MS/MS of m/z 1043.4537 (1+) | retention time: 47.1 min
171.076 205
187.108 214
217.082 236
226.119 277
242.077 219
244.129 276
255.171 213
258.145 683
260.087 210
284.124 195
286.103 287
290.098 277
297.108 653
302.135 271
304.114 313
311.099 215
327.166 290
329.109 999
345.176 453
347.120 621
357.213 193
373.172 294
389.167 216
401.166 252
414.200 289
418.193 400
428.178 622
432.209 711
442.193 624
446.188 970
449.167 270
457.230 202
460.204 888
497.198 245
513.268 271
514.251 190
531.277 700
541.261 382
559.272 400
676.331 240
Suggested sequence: VSDSGISTDY [confident, 99%]
Modifications: none
Formula: C43H66N10O20
Error: +0.9 ppm
Bond coverage: 6 of 9
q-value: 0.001
Protein match: Erythropoietin receptor (EPOR, P19235)
Observed mass: 1042.446 Da
Stretches of unproven order: V1-S2, S7-T8, D9-Y10
Assigned peaks: 187.108 is b2; 242.077 is internal DSG-H2O; 258.145 is internal SGI; 260.087 is internal DSG; 286.103 is internal STD-H2O; 290.098 is internal SDS; 297.108 is y2; 302.135 is b3; 304.114 is internal STD; 345.176 is internal SGIS; 347.120 is internal SDSG; 373.172 is internal DSGI; 389.167 is b4; 418.193 is a5; 428.178 is b5-H2O; 446.188 is b5; 531.277 is a6; 541.261 is b6-H2O; 559.272 is b6

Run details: The sample under study is from Homo sapiens. Sample conditions: extract: HLA-I bound peptides (immunoprecipitation). No protease step here; the peptides were measured undigested. Fragmentation: HCD; instrument: Orbitrap Fusion Lumos.